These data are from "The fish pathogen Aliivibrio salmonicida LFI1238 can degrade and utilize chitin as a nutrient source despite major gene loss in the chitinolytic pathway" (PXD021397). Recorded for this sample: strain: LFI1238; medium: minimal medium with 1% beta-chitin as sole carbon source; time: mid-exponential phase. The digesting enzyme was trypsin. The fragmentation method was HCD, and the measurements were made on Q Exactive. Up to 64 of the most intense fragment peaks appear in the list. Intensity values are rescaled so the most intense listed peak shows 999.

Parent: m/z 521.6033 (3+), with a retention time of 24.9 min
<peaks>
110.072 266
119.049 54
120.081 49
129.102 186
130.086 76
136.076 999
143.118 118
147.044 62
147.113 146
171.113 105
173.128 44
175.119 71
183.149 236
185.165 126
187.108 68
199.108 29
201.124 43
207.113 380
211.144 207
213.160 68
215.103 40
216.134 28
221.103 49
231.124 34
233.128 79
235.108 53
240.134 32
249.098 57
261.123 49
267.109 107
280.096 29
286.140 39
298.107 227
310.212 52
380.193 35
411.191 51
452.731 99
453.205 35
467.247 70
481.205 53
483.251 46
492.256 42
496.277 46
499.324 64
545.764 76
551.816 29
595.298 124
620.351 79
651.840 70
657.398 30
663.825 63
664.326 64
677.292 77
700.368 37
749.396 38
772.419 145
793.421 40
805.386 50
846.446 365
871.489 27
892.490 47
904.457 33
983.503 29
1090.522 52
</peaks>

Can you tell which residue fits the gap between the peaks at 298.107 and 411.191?
They sit 113.084 apart, and that matches leucine or isoleucine (L/I) (residue mass 113.084).

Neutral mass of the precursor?
1561.788 Da [(m/z − 1.00728) × 3].

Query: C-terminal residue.
K (lysine).

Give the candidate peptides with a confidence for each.
YPLVADVKHEIC[+47.9847]K
Estimated confidence: very likely, 90%
Other candidates: none

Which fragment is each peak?
imm(Y) = 136.076; imm(H) = 110.072; int. PL-CO = 183.149; y(2) = 298.107; int. PL = 211.144; y(1)-H2O = 129.102; y(1) = 147.113; int. LV-CO = 185.165; y(10) 2+ = 595.298; int. VA-CO = 143.118; int. HE = 267.109; int. VA = 171.113; y(7) 2+ = 452.731; a(2) = 233.128; y(5) = 677.292; y(9) 2+ = 545.764; y(1)-NH3 = 130.086; y(11) 2+ = 651.840; y(12) 3+ = 467.247; int. DV-CO = 187.108; int. LV = 213.160; int. HE-H2O = 249.098; y(9) = 1090.522; int. PLV = 310.212; y(3) = 411.191; y(6) = 805.386; b(2) = 261.123; int. PLVAD = 496.277; int. DV = 215.103; int. VAD = 286.140; y(12) 2+ = 700.368; int. HEI = 380.193; y(7) = 904.457; y(2)-H2O = 280.096